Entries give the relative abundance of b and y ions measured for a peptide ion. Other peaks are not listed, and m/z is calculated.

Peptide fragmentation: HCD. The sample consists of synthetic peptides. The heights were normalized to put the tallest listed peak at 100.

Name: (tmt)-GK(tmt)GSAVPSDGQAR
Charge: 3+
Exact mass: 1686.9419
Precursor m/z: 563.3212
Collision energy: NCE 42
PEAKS
m/z:175.119 relInt:38 assignment:y1
m/z:246.156 relInt:4 assignment:y2
m/z:351.239 relInt:3 assignment:b3(2+)
m/z:365.678 relInt:6 assignment:y7(2+)
m/z:374.215 relInt:3 assignment:y3
m/z:394.755 relInt:35 assignment:b4(2+)
m/z:430.274 relInt:66 assignment:b5(2+)
m/z:431.236 relInt:100 assignment:y4
m/z:479.808 relInt:69 assignment:b6(2+)
m/z:546.263 relInt:5 assignment:y5
m/z:571.850 relInt:4 assignment:b8(2+)
m/z:629.364 relInt:21 assignment:b9(2+)
m/z:633.295 relInt:13 assignment:y6
m/z:657.875 relInt:8 assignment:b10(2+)
m/z:730.348 relInt:60 assignment:y7
m/z:829.416 relInt:4 assignment:y8
m/z:859.540 relInt:9 assignment:b5
m/z:900.453 relInt:6 assignment:y9
m/z:958.609 relInt:8 assignment:b6
m/z:1044.507 relInt:9 assignment:y11

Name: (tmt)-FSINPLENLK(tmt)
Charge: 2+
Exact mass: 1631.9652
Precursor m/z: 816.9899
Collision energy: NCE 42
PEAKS
m/z:376.276 relInt:54 assignment:y1
m/z:377.239 relInt:59 assignment:b1
m/z:464.271 relInt:100 assignment:b2
m/z:489.360 relInt:23 assignment:y2
m/z:577.355 relInt:33 assignment:b3
m/z:603.403 relInt:28 assignment:y3
m/z:691.398 relInt:62 assignment:b4
m/z:732.445 relInt:17 assignment:y4
m/z:788.450 relInt:9 assignment:b5
m/z:845.529 relInt:5 assignment:y5
m/z:901.534 relInt:7 assignment:b6
m/z:942.582 relInt:28 assignment:y6
m/z:1030.577 relInt:6 assignment:b7
m/z:1056.625 relInt:8 assignment:y7
m/z:1144.620 relInt:5 assignment:b8
m/z:1169.709 relInt:2 assignment:y8
m/z:1256.741 relInt:3 assignment:y9
m/z:1257.704 relInt:3 assignment:b9

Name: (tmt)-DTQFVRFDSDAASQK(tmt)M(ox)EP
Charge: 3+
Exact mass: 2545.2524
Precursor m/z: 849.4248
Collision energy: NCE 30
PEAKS
m/z:116.071 relInt:4 assignment:y1
m/z:345.197 relInt:16 assignment:b1
m/z:488.774 relInt:10 assignment:b6(2+)
m/z:562.309 relInt:3 assignment:b7(2+)
m/z:574.303 relInt:5 assignment:b3
m/z:619.822 relInt:73 assignment:b8(2+)
m/z:663.338 relInt:3 assignment:b9(2+)
m/z:720.852 relInt:100 assignment:b10(2+)
m/z:749.406 relInt:5 assignment:y4
m/z:756.370 relInt:5 assignment:b11(2+)
m/z:791.889 relInt:11 assignment:b12(2+)
m/z:820.440 relInt:7 assignment:b5
m/z:835.405 relInt:9 assignment:b13(2+)
m/z:899.434 relInt:7 assignment:b14(2+)
m/z:964.497 relInt:6 assignment:y6
m/z:1035.534 relInt:4 assignment:y7
m/z:1078.063 relInt:4 assignment:b15(2+)
m/z:1101.539 relInt:7 assignment:y17(2+)
m/z:1106.571 relInt:22 assignment:y8
m/z:1308.630 relInt:9 assignment:y10